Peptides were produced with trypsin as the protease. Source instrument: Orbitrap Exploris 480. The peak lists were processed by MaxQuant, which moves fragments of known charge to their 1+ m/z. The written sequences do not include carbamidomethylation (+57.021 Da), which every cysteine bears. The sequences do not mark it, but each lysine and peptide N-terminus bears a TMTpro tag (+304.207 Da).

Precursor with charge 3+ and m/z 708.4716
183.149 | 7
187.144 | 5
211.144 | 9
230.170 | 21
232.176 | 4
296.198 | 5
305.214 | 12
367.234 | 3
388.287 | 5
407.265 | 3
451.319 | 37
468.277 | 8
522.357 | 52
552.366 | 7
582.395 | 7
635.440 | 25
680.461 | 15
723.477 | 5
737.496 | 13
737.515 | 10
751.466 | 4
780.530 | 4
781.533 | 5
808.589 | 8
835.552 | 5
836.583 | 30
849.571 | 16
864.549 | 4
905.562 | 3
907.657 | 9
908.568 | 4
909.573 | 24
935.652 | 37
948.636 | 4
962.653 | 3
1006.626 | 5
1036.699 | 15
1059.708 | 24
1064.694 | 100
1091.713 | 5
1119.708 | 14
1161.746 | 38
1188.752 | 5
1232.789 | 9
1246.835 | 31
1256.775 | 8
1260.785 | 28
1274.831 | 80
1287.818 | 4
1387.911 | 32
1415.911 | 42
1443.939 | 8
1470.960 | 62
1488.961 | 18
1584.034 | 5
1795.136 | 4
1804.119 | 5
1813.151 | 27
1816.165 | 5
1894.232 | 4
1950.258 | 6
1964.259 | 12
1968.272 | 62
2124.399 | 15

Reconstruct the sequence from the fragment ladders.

A neutral mass of 2122.393 Da follows from the precursor at m/z 708.4716 with charge 3+.

From a start of water plus a proton (19.018), the y ions read from the C-terminal end:
y1 451.319: +432.301 = K(+304.21)
y2 522.357: +71.038 = A
y3 635.440: +113.083 = L/I
y5 849.571: +214.131 = a gap consistent with L/I + T
y6 962.653: +113.082 = L/I
y7 1059.708: +97.055 = P
y8 1188.752: +129.044 = E
y9 1287.818: +99.066 = V
From the final y ion to the whole peptide (MH+): 835.58 = a gap consistent with K(+304.21) + V, after taking off the terminal +304.21

b ladder, read from the N-terminal end, beginning with a proton (1.007):
b1 737.515: +736.508 = K(+304.21) with the terminal +304.21
b2 836.583: +99.068 = V
b3 935.652: +99.069 = V
b4 1064.694: +129.042 = E
b5 1161.746: +97.052 = P
b6 1274.831: +113.085 = L/I
b7 1387.911: +113.080 = L/I
b8 1488.961: +101.050 = T
Taking water and the last b ion from MH+ leaves 616.43 = a gap that this step does not resolve

The peptide assignment is KVVEPLITLAK, for which the calculated mass is 2122.391 Da. The masses do not tell L from I, so that choice is not read from the ladders.

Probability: 99%
Fragment assignments: internal PL-CO = 183.149, internal PL = 211.144, intact tag = 305.214, y1 = 451.319, y2 = 522.357, y3 = 635.440, b1 = 737.515, a2 = 808.589, b2 = 836.583, y5 = 849.571, a3 = 907.657, b3 = 935.652, y6 = 962.653, a4 = 1036.699, y7 = 1059.708, b4 = 1064.694, b5 = 1161.746, y8 = 1188.752, a6 = 1246.835, b6 = 1274.831, y9 = 1287.818, b7 = 1387.911, b8-H2O = 1470.960, b8 = 1488.961, b9-H2O = 1584.034